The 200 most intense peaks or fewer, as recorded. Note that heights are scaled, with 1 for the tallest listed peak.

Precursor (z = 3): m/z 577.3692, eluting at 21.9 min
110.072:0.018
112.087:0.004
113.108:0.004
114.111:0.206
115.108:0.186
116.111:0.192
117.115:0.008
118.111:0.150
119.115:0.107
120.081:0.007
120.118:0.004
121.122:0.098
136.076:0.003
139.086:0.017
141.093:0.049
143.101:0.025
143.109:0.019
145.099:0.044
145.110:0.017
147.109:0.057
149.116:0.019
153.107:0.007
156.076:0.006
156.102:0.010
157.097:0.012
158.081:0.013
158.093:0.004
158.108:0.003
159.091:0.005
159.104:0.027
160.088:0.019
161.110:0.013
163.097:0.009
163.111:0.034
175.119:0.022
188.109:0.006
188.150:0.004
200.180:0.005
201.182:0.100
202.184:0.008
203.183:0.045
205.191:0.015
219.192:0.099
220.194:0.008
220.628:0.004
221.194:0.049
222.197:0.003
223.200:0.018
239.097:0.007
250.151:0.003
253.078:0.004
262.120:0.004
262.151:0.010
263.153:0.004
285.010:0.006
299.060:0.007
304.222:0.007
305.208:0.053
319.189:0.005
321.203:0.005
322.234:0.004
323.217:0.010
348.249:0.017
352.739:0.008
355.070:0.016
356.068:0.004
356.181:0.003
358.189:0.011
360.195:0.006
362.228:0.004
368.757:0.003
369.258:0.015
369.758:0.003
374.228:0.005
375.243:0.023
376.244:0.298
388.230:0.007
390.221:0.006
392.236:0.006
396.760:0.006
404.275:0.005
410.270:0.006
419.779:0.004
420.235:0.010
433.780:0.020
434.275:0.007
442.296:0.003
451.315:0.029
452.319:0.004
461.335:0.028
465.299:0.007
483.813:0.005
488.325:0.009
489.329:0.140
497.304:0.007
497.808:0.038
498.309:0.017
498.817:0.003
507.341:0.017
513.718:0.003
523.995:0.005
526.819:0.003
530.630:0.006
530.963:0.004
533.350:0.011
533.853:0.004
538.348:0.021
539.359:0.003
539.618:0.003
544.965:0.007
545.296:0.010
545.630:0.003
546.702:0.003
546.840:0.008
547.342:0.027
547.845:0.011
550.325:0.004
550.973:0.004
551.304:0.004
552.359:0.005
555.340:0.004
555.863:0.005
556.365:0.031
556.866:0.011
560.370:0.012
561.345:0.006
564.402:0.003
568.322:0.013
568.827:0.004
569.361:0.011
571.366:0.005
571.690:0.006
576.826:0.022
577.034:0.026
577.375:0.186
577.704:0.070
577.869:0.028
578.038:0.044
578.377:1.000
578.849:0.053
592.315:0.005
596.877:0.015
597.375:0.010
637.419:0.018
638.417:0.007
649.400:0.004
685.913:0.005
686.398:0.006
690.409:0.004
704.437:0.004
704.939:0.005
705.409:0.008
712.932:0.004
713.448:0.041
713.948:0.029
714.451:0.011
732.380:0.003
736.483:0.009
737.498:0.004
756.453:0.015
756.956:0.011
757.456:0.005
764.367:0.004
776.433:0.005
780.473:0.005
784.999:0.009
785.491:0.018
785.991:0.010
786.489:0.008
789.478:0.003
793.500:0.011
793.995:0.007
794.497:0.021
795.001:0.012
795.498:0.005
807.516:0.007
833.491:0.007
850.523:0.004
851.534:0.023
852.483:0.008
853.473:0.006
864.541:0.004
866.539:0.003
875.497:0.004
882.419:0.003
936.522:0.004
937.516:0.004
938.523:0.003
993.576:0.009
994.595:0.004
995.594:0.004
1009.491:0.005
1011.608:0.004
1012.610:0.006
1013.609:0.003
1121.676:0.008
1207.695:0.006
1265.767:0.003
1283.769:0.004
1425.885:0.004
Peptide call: (+304.21)-K(+304.21)EQVVSK(+304.21)
ID confidence: 0.85
Formula: C56[13C]21H136N19[15N]3O21
Theoretical neutral mass: 1729.0866 Da
Precursor error: -0.5 ppm
Share of listed intensity explained: 25%
Bond coverage: 6 of 6
Neutral mass: 1729.086 Da
Order not fixed by the main ion series: none
Assigned peaks: 113.108 [reporter ion]; 114.111 [reporter ion]; 115.108 [reporter ion]; 116.111 [reporter ion]; 117.115 [reporter ion]; 118.111 [reporter ion]; 119.115 [reporter ion]; 120.118 [reporter ion]; 121.122 [reporter ion]; 369.258 [b1(2+)]; 369.758 [b1(2+) 13C]; 433.780 [b2(2+)]; 451.315 [y1]; 452.319 [y1 13C]; 497.808 [b3(2+)]; 498.309 [b3(2+) 13C]; 538.348 [y2]; 547.342 [b4(2+)]; 547.845 [b4(2+) 13C]; 571.366 [precursor-H2O(3+)]; 571.690 [precursor-NH3(3+)]; 596.877 [b5(2+)]; 597.375 [b5(2+) 13C]; 637.419 [y3]; 638.417 [y3 13C]; 736.483 [y4]; 864.541 [y5]; 993.576 [y6]

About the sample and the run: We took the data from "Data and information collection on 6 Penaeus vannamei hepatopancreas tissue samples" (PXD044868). Taxon: Penaeus vannamei. Recorded for this sample: material: hepatopancreas; treatment: white spot syndrome virus infection; time: 12 h post infection. Proteins were proteolysed with trypsin. Data acquired on Q Exactive HF.